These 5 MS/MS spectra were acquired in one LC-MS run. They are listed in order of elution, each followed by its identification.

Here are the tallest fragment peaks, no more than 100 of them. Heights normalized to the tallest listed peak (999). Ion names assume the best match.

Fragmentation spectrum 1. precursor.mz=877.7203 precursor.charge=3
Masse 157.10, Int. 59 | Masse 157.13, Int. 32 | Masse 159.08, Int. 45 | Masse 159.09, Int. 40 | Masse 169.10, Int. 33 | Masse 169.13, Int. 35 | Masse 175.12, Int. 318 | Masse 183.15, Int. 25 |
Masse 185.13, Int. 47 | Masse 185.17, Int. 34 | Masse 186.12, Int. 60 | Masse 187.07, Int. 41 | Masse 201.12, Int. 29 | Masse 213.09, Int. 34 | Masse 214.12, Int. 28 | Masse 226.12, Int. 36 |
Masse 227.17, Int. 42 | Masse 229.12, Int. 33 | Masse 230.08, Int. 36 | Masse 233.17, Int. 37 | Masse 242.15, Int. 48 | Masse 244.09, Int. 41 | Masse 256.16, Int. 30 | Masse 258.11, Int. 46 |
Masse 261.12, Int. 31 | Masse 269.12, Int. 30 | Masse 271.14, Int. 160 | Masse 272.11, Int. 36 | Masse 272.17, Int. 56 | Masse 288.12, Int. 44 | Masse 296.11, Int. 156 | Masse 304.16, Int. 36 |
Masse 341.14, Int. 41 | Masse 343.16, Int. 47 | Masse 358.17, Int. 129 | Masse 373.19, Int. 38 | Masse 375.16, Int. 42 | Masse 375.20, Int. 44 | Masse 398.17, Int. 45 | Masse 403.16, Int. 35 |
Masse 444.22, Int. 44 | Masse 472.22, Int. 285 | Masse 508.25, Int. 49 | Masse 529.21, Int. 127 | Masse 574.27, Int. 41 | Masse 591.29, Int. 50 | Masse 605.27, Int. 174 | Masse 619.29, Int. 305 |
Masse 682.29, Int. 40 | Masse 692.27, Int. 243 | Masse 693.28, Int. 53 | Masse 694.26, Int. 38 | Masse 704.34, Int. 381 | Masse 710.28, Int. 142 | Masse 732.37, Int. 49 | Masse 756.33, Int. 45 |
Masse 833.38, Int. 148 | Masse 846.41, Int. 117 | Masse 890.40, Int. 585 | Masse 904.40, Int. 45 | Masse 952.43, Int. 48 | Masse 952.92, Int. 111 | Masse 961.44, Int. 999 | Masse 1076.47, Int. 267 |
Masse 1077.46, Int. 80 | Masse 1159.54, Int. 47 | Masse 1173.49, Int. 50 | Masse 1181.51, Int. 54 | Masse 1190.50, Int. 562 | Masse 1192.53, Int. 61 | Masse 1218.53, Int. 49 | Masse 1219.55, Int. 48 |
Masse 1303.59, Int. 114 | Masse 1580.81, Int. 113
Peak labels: 175.12 is y1; 304.16 is y2; 226.12 is y3(2+); 508.25 is y4; 605.27 is y5; 704.34 is y6; 833.38 is y7; 890.40 is y8; 961.44 is y9; 1076.47 is y10; 1190.50 is y11; 1303.59 is y12; 710.28 is b7; 904.40 is b9; 472.22 is y9-H2O(2+); 1173.49 is y11-NH3; 952.43 is y17-H2O(2+); 952.92 is y17-NH3(2+); 272.11 is b3-H2O; 529.21 is b6-H2O; 692.27 is b7-H2O; 682.29 is a7; 159.08 is internal GT; 187.07 is internal EG; 201.12 is internal EV-CO; 229.12 is internal EV; 230.08 is internal ND; 244.09 is internal DAG; 258.11 is internal EGA; 261.12 is internal YP; 288.12 is internal GTE; 343.16 is internal IND; 358.17 is internal YPP; 375.16 is internal PYN; 375.20 is internal NFI; 619.29 is internal PPYNF; 732.37 is internal PPYNFI
Interpretation: MGTEGAYPPYNFINDAGEVD(-18.01)GFER, probable
Mods: dehydration on D20
Theoretical neutral mass: 2630.1384 Da

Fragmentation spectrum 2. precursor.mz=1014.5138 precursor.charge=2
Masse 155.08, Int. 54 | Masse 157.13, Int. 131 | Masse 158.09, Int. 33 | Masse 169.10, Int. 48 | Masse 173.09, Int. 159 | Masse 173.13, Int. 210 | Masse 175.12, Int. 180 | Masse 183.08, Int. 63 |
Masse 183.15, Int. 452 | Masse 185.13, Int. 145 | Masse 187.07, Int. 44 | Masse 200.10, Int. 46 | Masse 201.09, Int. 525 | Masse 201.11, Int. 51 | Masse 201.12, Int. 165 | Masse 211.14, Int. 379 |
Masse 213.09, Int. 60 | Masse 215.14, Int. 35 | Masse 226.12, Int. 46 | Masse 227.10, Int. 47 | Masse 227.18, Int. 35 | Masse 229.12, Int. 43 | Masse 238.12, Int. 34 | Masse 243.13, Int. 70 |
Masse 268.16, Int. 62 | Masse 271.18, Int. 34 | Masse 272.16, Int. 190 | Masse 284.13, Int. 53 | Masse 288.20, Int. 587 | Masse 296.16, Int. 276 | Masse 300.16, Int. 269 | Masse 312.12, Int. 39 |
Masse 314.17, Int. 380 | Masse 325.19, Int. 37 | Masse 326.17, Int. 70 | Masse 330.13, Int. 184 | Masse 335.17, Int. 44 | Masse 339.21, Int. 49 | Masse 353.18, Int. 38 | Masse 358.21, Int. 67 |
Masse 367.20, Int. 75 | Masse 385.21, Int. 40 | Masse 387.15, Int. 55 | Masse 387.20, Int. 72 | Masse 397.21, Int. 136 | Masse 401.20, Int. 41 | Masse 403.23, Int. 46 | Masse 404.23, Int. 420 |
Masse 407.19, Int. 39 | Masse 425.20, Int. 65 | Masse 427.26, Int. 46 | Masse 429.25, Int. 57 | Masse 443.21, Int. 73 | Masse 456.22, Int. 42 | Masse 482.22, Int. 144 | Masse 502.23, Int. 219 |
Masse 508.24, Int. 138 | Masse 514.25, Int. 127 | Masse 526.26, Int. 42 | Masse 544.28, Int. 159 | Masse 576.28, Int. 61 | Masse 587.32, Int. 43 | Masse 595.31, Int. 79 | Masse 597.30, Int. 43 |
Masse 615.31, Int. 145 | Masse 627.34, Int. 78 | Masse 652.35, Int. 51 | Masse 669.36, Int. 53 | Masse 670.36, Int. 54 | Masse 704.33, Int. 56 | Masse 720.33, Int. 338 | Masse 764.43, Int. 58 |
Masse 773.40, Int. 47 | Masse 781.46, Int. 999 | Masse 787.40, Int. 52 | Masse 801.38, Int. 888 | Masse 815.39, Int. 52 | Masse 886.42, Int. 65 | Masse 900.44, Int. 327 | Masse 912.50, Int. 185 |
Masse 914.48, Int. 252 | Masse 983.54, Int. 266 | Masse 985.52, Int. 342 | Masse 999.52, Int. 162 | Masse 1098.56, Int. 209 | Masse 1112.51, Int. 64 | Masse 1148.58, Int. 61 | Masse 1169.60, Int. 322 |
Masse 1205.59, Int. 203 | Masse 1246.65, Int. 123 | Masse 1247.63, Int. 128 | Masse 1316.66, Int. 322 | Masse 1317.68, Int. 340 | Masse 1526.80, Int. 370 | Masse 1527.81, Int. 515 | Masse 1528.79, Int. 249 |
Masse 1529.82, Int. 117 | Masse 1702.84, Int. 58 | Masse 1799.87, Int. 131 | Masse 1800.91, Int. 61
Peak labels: 175.12 is y1; 288.20 is y2; 403.23 is y3; 781.46 is y7; 912.50 is y8; 983.54 is y9; 1098.56 is y10; 1169.60 is y11; 1316.66 is y12; 1526.80 is y14; 201.09 is b2; 314.17 is b3; 385.21 is b4; 158.09 is y1-NH3; 271.18 is y2-NH3; 764.43 is y7-NH3; 183.08 is b2-H2O; 296.16 is b3-H2O; 367.20 is b4-H2O; 482.22 is b5-H2O; 173.09 is a2; 284.13 is internal ADP; 300.16 is internal LAD; 326.17 is internal DPI; 358.21 is internal PIF; 397.21 is internal LADP; 429.25 is internal PIFA; 544.28 is internal PIFAD; 615.31 is internal PIFADA; 1527.81 is y14 M+1
Interpretation: EALADPIFADAMPPLADLR selected as M+2, probable
Mods: none
Theoretical neutral mass: 2025.0241 Da

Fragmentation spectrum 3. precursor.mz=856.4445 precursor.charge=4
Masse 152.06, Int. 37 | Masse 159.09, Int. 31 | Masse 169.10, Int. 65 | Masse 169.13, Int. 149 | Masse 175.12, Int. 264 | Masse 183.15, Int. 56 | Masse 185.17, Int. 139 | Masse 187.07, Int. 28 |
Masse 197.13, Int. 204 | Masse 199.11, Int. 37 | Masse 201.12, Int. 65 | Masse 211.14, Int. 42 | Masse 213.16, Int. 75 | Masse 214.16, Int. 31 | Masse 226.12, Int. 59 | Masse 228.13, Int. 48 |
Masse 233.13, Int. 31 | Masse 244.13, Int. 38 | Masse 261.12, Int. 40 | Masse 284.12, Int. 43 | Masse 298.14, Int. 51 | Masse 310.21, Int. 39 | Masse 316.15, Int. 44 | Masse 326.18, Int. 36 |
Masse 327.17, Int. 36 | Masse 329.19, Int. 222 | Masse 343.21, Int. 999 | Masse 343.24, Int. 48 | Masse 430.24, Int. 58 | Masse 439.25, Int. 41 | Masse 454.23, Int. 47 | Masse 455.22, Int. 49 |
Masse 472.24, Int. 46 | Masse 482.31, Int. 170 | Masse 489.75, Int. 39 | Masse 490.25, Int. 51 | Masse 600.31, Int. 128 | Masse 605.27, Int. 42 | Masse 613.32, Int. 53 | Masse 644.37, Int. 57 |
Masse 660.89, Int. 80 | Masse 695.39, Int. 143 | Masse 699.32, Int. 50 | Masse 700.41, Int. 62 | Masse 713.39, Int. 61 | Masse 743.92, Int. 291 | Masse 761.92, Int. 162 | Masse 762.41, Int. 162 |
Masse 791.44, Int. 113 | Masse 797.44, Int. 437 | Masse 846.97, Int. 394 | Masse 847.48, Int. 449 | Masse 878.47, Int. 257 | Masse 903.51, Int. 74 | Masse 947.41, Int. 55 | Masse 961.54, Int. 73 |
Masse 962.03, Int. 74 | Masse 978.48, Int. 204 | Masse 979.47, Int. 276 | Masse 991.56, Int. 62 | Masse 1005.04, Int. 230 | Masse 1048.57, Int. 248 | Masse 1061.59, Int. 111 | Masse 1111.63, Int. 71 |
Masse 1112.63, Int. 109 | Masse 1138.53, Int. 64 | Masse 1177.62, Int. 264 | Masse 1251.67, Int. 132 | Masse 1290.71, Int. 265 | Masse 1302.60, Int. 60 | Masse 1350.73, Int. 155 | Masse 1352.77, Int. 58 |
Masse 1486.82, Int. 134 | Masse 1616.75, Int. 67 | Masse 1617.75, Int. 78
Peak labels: 175.12 is y1; 343.21 is y3; 660.89 is y12(2+); 761.92 is y14(2+); 797.44 is y15(2+); 846.97 is y16(2+); 903.51 is y17(2+); 613.32 is b6; 1138.53 is b12; 1616.75 is b16; 326.18 is y3-NH3; 991.56 is y9-NH3; 244.13 is a3; 284.12 is internal GPE; 298.14 is internal LSD-H2O; 316.15 is internal LSD; 847.48 is y16(2+) M+1; 1617.75 is b16 M+1
Interpretation: VGDDLLGPEQGGYLSDIVASDAQLRPLLADPAR selected as M+1, probable
Mods: none
Theoretical neutral mass: 3420.7525 Da

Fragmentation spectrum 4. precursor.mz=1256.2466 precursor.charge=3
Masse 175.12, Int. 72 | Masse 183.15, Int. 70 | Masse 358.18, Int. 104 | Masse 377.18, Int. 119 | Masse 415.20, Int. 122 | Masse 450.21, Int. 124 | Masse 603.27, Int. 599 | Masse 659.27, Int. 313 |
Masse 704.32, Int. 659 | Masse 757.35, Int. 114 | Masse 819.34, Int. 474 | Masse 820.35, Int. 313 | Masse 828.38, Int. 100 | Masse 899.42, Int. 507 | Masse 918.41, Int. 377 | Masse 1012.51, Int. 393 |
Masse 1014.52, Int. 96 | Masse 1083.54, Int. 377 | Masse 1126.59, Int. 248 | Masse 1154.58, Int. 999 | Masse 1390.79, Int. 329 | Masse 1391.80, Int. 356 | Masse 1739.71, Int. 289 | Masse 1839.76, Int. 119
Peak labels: 377.18 is y3; 603.27 is y5; 704.32 is y6; 819.34 is y7; 918.41 is y8; 1739.71 is y15; 415.20 is b3; 757.35 is b7; 828.38 is b8; 899.42 is b9; 450.21 is b9(2+); 1012.51 is b10; 1083.54 is b11; 1154.58 is b12; 358.18 is internal PIM(+15.99)
Interpretation: REEAEAAAALAAPIM(+15.99)DADIVDDDFDTLVDTPESRD selected as M+3, probable
Mods: oxidation on M15
Theoretical neutral mass: 3762.7054 Da

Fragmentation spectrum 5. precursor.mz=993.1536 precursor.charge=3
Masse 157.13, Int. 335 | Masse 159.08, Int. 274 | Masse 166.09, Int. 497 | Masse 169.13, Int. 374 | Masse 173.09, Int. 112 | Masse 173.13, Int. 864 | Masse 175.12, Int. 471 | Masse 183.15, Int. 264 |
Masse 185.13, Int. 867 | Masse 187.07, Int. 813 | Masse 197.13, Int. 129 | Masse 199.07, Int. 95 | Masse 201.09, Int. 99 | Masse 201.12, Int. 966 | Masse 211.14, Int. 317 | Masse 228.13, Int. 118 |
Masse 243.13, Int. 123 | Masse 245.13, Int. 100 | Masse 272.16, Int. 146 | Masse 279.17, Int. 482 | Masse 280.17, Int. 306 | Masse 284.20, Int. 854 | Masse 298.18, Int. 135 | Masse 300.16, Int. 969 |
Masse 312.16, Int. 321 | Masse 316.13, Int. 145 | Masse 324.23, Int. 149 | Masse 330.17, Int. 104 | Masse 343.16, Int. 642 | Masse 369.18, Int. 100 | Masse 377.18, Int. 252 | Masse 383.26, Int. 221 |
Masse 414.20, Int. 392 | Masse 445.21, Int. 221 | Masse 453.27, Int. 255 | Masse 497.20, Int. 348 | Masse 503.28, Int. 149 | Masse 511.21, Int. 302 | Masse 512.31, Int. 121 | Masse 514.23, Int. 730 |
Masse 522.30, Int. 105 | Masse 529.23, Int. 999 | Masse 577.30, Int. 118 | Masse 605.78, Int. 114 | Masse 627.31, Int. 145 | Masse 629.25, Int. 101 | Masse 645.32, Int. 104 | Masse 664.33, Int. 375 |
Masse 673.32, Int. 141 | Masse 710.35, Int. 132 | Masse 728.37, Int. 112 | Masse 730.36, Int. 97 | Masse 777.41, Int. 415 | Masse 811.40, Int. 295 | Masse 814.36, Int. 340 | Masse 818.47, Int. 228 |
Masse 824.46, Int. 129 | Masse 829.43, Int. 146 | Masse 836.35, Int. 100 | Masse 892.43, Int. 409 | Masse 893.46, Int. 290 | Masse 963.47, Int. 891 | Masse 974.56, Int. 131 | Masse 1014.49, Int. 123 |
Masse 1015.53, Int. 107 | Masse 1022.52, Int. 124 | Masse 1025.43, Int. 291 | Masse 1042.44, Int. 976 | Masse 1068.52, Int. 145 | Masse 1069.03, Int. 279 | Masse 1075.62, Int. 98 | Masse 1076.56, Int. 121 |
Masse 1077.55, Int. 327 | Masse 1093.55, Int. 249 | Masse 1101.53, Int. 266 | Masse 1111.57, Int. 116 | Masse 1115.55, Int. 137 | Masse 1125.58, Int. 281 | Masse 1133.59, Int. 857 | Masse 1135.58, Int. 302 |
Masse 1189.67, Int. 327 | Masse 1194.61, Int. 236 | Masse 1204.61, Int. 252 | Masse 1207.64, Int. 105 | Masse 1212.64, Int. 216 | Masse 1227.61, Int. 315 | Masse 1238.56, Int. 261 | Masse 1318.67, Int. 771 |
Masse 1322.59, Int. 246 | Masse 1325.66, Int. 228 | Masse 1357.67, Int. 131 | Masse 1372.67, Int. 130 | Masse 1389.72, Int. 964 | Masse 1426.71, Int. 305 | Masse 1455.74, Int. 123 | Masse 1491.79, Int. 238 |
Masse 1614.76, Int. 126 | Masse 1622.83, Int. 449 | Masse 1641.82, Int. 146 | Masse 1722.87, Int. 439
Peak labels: 166.09 is y1; 279.17 is y2; 818.47 is y7; 974.56 is y8; 1075.62 is y9; 1189.67 is y10; 187.07 is b2; 300.16 is b3; 414.20 is b4; 529.23 is b5; 814.36 is b8; 1042.44 is b11; 1238.56 is b13; 511.21 is b5-H2O; 1025.43 is b11-NH3; 1322.59 is b14-NH3; 159.08 is a2; 272.16 is a3; 280.17 is internal PVT-H2O; 298.18 is internal PVT; 312.16 is internal LES-H2O; 324.23 is internal PLL; 330.17 is internal LES; 343.16 is internal LND; 445.21 is internal PVTM(+15.99); 453.27 is internal PLLE; 514.23 is internal PSTGGN
Interpretation: DALNDPSTGGNPVTM(+15.99)TAENTRPLLESLF selected as M+1, probable
Mods: oxidation on M15
Theoretical neutral mass: 2975.4182 Da

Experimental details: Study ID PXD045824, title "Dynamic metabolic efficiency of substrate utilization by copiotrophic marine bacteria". Species in the dataset: Alteromonas macleodii and Ruegeria pomeroyi DSS-3. The sample: strain: DSS-3; material: cells; medium: acetate. The digestion used trypsin. Instrument of acquisition: Orbitrap Fusion.